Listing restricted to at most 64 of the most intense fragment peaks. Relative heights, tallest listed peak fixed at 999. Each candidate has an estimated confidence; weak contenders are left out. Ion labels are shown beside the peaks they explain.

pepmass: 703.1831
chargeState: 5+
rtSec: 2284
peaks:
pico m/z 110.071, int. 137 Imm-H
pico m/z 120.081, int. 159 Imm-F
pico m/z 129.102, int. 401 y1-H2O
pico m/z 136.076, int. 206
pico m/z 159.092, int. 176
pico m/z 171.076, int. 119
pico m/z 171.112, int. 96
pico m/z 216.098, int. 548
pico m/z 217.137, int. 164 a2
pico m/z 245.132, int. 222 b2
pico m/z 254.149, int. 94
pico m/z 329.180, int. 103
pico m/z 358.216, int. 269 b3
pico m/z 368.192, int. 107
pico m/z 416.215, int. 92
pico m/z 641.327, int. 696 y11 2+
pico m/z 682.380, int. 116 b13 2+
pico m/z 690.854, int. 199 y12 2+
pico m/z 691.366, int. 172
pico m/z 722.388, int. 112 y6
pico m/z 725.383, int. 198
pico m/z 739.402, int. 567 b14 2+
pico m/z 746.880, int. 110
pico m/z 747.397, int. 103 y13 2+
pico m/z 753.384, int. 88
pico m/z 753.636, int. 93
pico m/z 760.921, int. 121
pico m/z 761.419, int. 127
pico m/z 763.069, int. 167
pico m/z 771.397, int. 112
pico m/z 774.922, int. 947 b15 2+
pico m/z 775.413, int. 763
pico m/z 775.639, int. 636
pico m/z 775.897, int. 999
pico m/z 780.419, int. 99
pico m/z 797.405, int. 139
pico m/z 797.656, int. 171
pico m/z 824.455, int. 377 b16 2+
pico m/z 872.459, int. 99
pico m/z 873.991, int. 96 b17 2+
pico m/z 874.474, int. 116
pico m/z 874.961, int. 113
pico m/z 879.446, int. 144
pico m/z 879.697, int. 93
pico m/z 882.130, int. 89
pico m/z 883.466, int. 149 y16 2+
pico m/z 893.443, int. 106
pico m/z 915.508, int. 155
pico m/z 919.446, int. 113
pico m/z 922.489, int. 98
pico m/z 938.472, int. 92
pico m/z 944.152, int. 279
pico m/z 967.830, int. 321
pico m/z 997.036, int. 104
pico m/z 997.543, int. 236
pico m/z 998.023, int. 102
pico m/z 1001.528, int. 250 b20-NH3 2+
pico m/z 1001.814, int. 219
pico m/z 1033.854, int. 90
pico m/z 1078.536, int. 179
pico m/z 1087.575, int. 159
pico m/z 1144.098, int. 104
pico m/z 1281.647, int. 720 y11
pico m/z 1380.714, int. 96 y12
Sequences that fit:
  MLLIGKPAPHFSANAVVNGTIVPDFSLDQFKGK (confidence 0.90)
Chemical formula: C162H255N41O44S; Theoretical neutral mass: 3510.8697 Da; Precursor mass error: +2.7 ppm; Backbone bonds with an ion: 11 of 32; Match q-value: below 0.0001; Protein: Alkyl hydroperoxide reductase/ Thiol specific antioxidant/ Mal allergen (Amuc_1321, B2UKM2); Protein's organism: Akkermansia muciniphila; Observed mass: 3510.879 Da

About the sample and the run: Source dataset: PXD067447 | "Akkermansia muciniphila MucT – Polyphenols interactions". Species: Akkermansia muciniphila ATCC BAA-835. Enzyme: trypsin. The instrument was Orbitrap Exploris 480, and the fragmentation method was HCD.